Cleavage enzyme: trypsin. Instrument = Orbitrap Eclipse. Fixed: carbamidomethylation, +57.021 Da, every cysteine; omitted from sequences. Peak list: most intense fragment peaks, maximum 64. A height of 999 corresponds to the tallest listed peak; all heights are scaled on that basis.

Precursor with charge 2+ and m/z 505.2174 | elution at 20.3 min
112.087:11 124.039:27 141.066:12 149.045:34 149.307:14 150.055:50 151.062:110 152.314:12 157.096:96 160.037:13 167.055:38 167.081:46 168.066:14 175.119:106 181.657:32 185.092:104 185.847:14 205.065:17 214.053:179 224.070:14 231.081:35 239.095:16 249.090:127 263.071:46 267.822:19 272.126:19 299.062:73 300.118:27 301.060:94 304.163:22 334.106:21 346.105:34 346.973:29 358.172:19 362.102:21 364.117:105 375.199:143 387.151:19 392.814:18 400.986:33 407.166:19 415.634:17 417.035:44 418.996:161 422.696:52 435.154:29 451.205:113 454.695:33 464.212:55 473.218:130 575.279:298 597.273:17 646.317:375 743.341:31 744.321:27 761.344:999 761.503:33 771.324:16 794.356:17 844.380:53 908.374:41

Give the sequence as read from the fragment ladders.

Precursor m/z 505.2174, charge 2+, neutral mass 1008.420 Da.

Take water plus a proton (19.018) as the start and read the y series from the C-terminus:
y1 175.119: +156.101 = R
y2 304.163: +129.044 = E
y3 375.199: +71.036 = A
y5 575.279: +200.080 = a gap (could be A + E, in either order)
y6 646.317: +71.038 = A
y7 761.344: +115.027 = D
y8 908.374: +147.030 = M(+15.99)
End of the y ladder to MH+: 101.05 = T

b series, read from the N-terminus, beginning at a proton (1.007):
b2 249.090: +248.083 = a gap (could be M(+15.99) + T, in either order)
b3 364.117: +115.027 = D
b4 435.154: +71.037 = A

Putting the steps together: TM(ox)DA[200.080]AER. This is not a full sequence.

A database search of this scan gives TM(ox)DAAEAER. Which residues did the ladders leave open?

AE weighs 200.080, for the gap of 200.080.
The whole peptide comes to 1008.418 Da, against 1008.420 measured.

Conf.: 99%
Peak labels: imm(R-NH3) at 112.09; y1 at 175.12; b2-CH4SO at 185.09; b2-H2O at 231.08; b2 at 249.09; internal M(ox)D at 263.07; internal AAE at 272.13; b3-CH4SO at 300.12; y2 at 304.16; internal M(ox)DA at 334.11; b3-H2O at 346.11; y3-NH3 at 358.17; b3 at 364.12; y3 at 375.20; internal DAAE at 387.15; y8-CH4SO^2+ at 422.70; b4 at 435.15; y8^2+ at 454.70; parent-CH4SO^2+ at 473.22; y5 at 575.28; y6 at 646.32; y7-NH3 at 744.32; y7 at 761.34; y8-CH4SO at 844.38; y8 at 908.37